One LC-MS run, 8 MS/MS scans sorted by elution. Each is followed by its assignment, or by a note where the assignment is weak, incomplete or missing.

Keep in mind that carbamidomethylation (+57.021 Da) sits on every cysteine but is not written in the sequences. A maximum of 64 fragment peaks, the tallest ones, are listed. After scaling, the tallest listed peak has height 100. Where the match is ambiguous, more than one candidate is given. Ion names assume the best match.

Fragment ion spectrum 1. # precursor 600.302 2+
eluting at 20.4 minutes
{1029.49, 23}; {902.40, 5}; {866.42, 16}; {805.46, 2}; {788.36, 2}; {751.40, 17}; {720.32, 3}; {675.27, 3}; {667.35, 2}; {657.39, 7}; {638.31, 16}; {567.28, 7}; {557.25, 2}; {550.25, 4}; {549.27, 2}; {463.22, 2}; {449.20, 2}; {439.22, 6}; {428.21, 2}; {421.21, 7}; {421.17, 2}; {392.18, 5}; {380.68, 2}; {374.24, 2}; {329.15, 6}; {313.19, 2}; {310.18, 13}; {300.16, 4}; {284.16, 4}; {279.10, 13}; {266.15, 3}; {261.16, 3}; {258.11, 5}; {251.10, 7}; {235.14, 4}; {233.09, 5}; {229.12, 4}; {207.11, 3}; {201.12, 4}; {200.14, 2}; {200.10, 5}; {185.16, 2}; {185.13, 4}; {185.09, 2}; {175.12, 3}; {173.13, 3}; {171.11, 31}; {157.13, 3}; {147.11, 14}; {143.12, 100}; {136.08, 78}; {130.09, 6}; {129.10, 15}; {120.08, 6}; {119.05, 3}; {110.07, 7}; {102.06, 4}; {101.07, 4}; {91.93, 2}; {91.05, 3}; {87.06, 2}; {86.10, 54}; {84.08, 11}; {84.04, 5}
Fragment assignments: 147.11 -> y_1 +K; 310.18 -> y_2 +Y; 439.22 -> y_3 +Q[+0.9840]; 567.28 -> y_4 +Q; 638.31 -> y_5 +A; 751.40 -> y_6 +L; 866.42 -> y_7 +D; 1029.49 -> y_8 +Y; 171.11 -> b_2 +AV; 449.20 -> b_4 +YD; 129.10 -> y_1-H2O; 130.09 -> y_1-NH3; 421.21 -> y_3-H2O; 549.27 -> y_4-H2O; 550.25 -> y_4-NH3; 143.12 -> a_2; 157.13 -> internal LA-CO; 185.13 -> internal LA; 200.10 -> internal AQ; 201.12 -> internal DL-CO; 229.12 -> internal DL; 251.10 -> internal YD-CO; 258.11 -> internal QQ[+0.9840]; 279.10 -> internal YD; 300.16 -> internal DLA; 313.19 -> internal LAQ; 329.15 -> internal AQQ[+0.9840]; 392.18 -> internal YDL; 421.17 -> internal QQ[+0.9840]Y; 428.21 -> internal DLAQ; 463.22 -> internal YDLA; 84.04 -> imm Q-NH3; 84.08 -> imm K-NH3; 86.10 -> imm L/I; 101.07 -> imm Q; 136.08 -> imm Y
Possible identities:
#1 AVYDLAQQ[+0.9840]YK (0.98)
Matched intensity: 85%
Residues whose order the peaks leave open: A1-V2

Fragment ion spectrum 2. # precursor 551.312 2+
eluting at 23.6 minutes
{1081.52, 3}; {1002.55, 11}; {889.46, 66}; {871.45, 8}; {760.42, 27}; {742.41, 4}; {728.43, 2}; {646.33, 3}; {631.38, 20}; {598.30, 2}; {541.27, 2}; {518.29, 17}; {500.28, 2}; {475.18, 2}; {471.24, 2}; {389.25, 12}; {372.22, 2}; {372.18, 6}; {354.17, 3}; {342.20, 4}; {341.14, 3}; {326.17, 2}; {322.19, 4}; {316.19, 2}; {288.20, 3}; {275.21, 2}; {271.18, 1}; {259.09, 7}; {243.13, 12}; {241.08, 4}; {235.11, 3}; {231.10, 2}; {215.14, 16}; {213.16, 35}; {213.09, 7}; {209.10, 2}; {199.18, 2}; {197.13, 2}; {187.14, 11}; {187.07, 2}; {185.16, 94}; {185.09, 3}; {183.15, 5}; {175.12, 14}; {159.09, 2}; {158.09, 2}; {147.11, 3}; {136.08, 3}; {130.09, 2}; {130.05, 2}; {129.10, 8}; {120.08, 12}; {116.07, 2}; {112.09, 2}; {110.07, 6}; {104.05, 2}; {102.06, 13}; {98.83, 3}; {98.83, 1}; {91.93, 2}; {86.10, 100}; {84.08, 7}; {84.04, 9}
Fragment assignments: no ion series assigned
Possible identities: no reliable match

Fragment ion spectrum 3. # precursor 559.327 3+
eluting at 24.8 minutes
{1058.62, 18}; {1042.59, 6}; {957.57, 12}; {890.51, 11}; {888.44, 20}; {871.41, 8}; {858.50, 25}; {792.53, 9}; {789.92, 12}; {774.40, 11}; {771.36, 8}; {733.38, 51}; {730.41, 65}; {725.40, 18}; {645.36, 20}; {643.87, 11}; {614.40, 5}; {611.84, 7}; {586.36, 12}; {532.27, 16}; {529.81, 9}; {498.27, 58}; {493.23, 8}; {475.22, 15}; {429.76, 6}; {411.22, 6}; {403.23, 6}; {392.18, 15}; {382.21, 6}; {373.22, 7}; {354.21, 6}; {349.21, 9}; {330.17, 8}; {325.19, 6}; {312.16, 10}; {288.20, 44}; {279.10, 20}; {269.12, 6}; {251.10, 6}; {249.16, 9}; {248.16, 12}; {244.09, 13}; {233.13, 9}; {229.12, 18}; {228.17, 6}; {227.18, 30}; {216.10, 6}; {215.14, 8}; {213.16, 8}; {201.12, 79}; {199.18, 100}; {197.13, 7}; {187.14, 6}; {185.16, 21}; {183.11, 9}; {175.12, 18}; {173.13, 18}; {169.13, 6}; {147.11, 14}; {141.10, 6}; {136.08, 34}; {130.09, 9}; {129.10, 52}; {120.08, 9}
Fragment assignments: 147.11 -> y_1 +K; 248.16 -> y_2 +T; 349.21 -> y_3 +T; 730.41 -> y_7; 858.50 -> y_8 +K; 429.76 -> y_8²⁺; 957.57 -> y_9 +V; 1058.62 -> y_10 +T; 529.81 -> y_10²⁺; 586.36 -> y_11²⁺ +I; 643.87 -> y_12²⁺ +N[+0.9840]; 725.40 -> y_13²⁺ +Y; 227.18 -> b_2 +LL; 129.10 -> y_1-H2O; 130.09 -> y_1-NH3; 199.18 -> a_2; 269.12 -> internal PGN; 312.16 -> internal N[+0.9840]IT-H2O; 330.17 -> internal N[+0.9840]IT; 382.21 -> internal PGNI; 392.18 -> internal LYN[+0.9840]; 493.23 -> internal YN[+0.9840]IT; 136.08 -> imm Y
Possible identities:
#1 LLYN[+0.9840]ITVKPGNITTK (0.99)
Matched intensity: 45%
Residues whose order the peaks leave open: P9-I12

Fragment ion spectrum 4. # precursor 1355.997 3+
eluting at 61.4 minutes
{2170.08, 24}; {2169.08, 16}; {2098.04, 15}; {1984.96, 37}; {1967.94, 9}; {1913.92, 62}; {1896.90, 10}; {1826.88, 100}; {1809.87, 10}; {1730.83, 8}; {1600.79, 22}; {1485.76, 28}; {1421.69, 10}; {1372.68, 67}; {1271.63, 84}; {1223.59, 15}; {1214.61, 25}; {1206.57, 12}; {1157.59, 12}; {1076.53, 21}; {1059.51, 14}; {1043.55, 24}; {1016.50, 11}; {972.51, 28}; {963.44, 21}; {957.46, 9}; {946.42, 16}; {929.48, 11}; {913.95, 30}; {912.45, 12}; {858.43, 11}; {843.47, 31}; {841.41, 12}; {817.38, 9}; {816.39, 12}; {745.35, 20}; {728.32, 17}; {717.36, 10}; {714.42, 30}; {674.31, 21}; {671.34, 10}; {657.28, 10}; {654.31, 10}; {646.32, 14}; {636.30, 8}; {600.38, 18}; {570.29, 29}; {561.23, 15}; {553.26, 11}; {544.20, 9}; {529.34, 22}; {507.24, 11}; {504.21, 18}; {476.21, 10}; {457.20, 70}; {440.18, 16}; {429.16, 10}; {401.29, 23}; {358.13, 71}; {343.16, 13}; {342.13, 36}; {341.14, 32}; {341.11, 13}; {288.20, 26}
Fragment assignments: 288.20 -> y_2 +IR; 401.29 -> y_3 +I; 529.34 -> y_4 +Q; 600.38 -> y_5 +A; 714.42 -> y_6 +N; 843.47 -> y_7 +E; 972.51 -> y_8 +E; 1043.55 -> y_9 +A; 1157.59 -> y_10 +N; 1214.61 -> y_11 +G; 1271.63 -> y_12 +G; 1372.68 -> y_13 +T; 1485.76 -> y_14 +L; 1600.79 -> y_15 +D; 1826.88 -> y_17 +PE; 913.95 -> y_17²⁺; 1913.92 -> y_18 +S; 957.46 -> y_18²⁺; 1984.96 -> y_19 +A; 2098.04 -> y_20 +L; 2169.08 -> y_21 +A; 1421.69 -> y_27²⁺; 358.13 -> b_3 +NNE; 457.20 -> b_4 +V; 570.29 -> b_5 +I; 671.34 -> b_6 +T; 963.44 -> b_8 +YE; 1076.53 -> b_9 +L; 1223.59 -> b_10 +F; 1896.90 -> b_16; 1967.94 -> b_17 +A; 1809.87 -> y_17-NH3; 341.11 -> b_3-NH3; 440.18 -> b_4-NH3; 553.26 -> b_5-NH3; 654.31 -> b_6-NH3; 816.39 -> b_7-H2O; 817.38 -> b_7-NH3; 946.42 -> b_8-NH3; 1059.51 -> b_9-NH3; 1206.57 -> b_10-NH3; 341.14 -> internal PEN; 342.13 -> internal PED; 343.16 -> internal NEV; 429.16 -> internal SPED; 504.21 -> internal PENY; 507.24 -> internal ITYE; 561.23 -> internal PENYG; 674.31 -> internal PENYGI; 2170.08 -> y_21 13C
Possible identities:
#1 NNEVITYELFPENYGIALASPEDLTGGNAEENAQIIR picked at isotope +1 (0.99)
Matched intensity: 89%
Residues whose order the peaks leave open: N1-E3, Y7-E8, P11-I16, P21-E22, I36-R37

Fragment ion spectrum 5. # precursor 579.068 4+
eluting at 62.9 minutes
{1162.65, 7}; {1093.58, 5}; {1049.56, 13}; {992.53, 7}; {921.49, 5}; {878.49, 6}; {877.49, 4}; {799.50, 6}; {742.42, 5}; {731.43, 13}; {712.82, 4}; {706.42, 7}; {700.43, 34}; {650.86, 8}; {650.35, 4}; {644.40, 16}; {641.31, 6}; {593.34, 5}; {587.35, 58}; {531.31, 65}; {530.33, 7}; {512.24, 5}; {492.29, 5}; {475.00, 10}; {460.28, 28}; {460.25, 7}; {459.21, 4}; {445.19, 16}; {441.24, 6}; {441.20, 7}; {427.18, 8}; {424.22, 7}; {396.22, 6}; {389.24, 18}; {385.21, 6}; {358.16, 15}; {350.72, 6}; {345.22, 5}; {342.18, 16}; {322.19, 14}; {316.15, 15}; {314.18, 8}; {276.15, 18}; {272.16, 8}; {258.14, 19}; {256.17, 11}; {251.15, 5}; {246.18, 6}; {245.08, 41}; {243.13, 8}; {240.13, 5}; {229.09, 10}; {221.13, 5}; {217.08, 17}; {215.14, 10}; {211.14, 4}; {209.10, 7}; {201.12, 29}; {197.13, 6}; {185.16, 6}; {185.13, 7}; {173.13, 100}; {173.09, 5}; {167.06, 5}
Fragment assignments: 276.15 -> y_2 +EK; 389.24 -> y_3 +L; 460.28 -> y_4 +A; 531.31 -> y_5 +A; 644.40 -> y_6 +I; 731.43 -> y_7 +S; 878.49 -> y_8 +F; 992.53 -> y_10 +GG; 1049.56 -> y_11 +G; 1162.65 -> y_12 +L; 650.35 -> y_13²⁺ +H; 742.42 -> y_15²⁺ +IA; 201.12 -> b_2 +SI; 316.15 -> b_3 +D; 445.19 -> b_4 +E; 258.14 -> y_2-H2O; 427.18 -> b_4-H2O; 641.31 -> b_6-H2O; 173.13 -> a_2; 173.09 -> internal TA; 185.13 -> internal IA; 197.13 -> internal LT-H2O; 209.10 -> internal AH; 215.14 -> internal LT; 217.08 -> internal DE-CO; 243.13 -> internal EL; 245.08 -> internal DE; 251.15 -> internal HL; 256.17 -> internal IAA; 272.16 -> internal TAV; 322.19 -> internal IAH; 358.16 -> internal IDE; 385.21 -> internal AALE; 459.21 -> internal DELT; 650.86 -> y_13²⁺ 13C
Possible identities:
#1 SIDELTAVIAHLGGGFSIAALEK picked at isotope +1 (0.99)
Matched intensity: 68%
Residues whose order the peaks leave open: S1-I2, L5-V8, I9-A10, E22-K23

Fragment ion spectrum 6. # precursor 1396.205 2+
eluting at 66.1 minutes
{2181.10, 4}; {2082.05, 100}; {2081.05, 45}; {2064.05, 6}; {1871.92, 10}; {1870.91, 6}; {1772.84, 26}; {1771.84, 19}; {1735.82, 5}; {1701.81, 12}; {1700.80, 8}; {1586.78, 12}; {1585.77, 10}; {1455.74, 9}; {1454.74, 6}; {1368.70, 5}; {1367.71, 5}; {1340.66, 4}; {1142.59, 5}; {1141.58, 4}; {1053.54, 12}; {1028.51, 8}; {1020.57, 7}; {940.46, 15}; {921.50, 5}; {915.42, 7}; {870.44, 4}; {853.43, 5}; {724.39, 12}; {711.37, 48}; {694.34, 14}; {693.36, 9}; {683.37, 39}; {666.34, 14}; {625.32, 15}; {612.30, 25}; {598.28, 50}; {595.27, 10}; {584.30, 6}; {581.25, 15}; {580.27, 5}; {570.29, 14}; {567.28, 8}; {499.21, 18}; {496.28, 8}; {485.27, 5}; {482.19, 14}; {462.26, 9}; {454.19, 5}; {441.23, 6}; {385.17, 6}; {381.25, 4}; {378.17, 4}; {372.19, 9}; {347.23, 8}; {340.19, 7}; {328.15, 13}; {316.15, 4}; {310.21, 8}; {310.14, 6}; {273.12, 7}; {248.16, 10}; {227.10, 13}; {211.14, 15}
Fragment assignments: no ion series assigned
Possible identities: no peptide assigned

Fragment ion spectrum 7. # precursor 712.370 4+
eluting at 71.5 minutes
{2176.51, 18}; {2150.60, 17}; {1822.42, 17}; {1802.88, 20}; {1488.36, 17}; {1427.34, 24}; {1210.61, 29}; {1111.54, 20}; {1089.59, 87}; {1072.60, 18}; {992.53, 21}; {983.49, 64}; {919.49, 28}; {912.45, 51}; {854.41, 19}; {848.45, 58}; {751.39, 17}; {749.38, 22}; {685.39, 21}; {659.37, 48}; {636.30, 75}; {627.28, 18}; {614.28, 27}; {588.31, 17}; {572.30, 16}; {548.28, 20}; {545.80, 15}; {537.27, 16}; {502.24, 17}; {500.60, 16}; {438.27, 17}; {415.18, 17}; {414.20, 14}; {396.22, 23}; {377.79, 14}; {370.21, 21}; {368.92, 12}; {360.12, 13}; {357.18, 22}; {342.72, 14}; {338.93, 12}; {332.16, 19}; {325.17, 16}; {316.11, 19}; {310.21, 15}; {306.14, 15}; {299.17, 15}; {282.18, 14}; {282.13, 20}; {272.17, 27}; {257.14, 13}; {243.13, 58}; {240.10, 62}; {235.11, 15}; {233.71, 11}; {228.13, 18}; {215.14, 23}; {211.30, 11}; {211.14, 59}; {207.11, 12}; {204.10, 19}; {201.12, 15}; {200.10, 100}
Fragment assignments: 636.30 -> y_5; 749.38 -> y_6 +L; 912.45 -> y_7 +Y; 983.49 -> y_8 +A; 1111.54 -> y_9 +Q; 1210.61 -> y_10 +V; 200.10 -> b_2 +AQ; 299.17 -> b_3 +V; 414.20 -> b_4 +D; 614.28 -> b_6 +EA; 572.30 -> y_5-CH4SO; 685.39 -> y_6-CH4SO; 848.45 -> y_7-CH4SO; 919.49 -> y_8-CH4SO; 282.18 -> internal APL; 310.21 -> internal PLV; 316.11 -> internal DEA; 415.18 -> internal VDEA; 438.27 -> internal PLVQ
Possible identities:
#1 AQVDEAVASLIEQAPLVQAYLM[+15.9949]DQVK picked at isotope +1 (0.70)
#2 AQVDEAVASLIEQ[+0.9840]APLVQAYLM[+15.9949]DQVK (0.20)

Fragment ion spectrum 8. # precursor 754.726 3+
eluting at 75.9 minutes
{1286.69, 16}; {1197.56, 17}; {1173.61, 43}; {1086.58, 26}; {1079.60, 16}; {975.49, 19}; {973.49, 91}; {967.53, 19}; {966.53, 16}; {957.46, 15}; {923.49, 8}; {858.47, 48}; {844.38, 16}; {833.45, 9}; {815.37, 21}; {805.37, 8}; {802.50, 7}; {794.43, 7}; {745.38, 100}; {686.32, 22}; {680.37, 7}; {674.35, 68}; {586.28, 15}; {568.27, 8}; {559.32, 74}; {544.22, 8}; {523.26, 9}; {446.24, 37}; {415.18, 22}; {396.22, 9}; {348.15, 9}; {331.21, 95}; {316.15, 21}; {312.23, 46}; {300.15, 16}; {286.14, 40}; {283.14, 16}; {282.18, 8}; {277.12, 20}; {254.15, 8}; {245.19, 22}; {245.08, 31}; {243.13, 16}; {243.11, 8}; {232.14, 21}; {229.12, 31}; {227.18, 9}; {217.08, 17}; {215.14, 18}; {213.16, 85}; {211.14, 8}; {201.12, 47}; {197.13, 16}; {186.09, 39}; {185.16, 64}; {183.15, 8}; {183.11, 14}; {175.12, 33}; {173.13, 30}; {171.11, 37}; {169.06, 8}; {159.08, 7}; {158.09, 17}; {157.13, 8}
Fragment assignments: 175.12 -> y_1 +R; 232.14 -> y_2 +G; 331.21 -> y_3 +V; 446.24 -> y_4 +D; 559.32 -> y_5 +I; 674.35 -> y_6 +D; 745.38 -> y_7 +A; 858.47 -> y_8 +I; 973.49 -> y_9 +D; 1086.58 -> y_10 +I; 1173.61 -> y_11 +S; 1286.69 -> y_12 +L; 171.11 -> b_2 +GL; 286.14 -> b_3 +D; 586.28 -> b_7; 158.09 -> y_1-NH3; 568.27 -> b_7-H2O; 844.38 -> b_9-H2O; 957.46 -> b_10-H2O; 159.08 -> internal GT; 173.13 -> internal LS-CO; 183.11 -> internal LS-H2O; 201.12 -> internal LS; 215.14 -> internal EI-CO; 227.18 -> internal IL; 229.12 -> internal LD; 243.13 -> internal EI; 277.12 -> internal FE; 300.15 -> internal LDA; 316.15 -> internal SID; 348.15 -> internal AFE; 415.18 -> internal DIAD
Possible identities:
#1 GLDAGTAFEILSIDIADIDVGR picked at isotope +1 (0.99)
Matched intensity: 64%
Residues whose order the peaks leave open: G1-L2, A4-A7, F8-I10

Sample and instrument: Sample details: organism: SEM1b microbial consortium (Ruminiclostridium thermocellum, Coprothermobacter proteolyticus, Methanothermobacter thermautotrophicus and others); material: cells from culture; medium: spruce cellulose medium; time: 13 h. The protease used was trypsin. Setup: Q Exactive, HCD.